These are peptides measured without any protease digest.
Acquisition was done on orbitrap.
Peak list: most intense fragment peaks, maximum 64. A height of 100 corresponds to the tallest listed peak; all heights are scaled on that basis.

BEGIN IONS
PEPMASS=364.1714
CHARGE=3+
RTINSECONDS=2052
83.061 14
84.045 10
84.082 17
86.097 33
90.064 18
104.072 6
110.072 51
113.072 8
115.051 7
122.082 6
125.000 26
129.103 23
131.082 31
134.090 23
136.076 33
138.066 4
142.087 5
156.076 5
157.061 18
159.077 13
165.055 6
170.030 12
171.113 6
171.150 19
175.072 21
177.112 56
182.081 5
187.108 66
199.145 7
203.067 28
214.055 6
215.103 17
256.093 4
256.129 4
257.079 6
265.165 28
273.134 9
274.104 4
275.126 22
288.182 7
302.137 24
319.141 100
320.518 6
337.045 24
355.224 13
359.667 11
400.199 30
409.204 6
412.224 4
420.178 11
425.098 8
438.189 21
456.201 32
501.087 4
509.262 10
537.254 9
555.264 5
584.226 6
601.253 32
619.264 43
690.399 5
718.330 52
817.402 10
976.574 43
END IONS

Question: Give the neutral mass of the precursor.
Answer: A neutral mass of 1089.492 Da follows from (m/z − 1.00728) × 3.

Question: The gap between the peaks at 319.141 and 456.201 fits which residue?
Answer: Gap 137.060: histidine (H), residue mass 137.059.

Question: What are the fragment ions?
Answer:
imm. H 110.07
a2 131.08
imm. Y 136.08
b2 159.08
y1 182.08
b3-H2O 256.09
b3 274.10
internal-SDV 302.14
y2 319.14
y5++ 359.67
internal-VYH 400.20
y6++ 409.20
y3-H2O 438.19
y3 456.20
internal-VYHH 537.25
y4-H2O 601.25
y4 619.26
y5 718.33
y6 817.40

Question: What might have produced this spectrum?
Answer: ASDVVYHHY (0.99)

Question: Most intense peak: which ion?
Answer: At m/z 319.141: y2, corresponding to the last 2 residues (HY), charge 1+.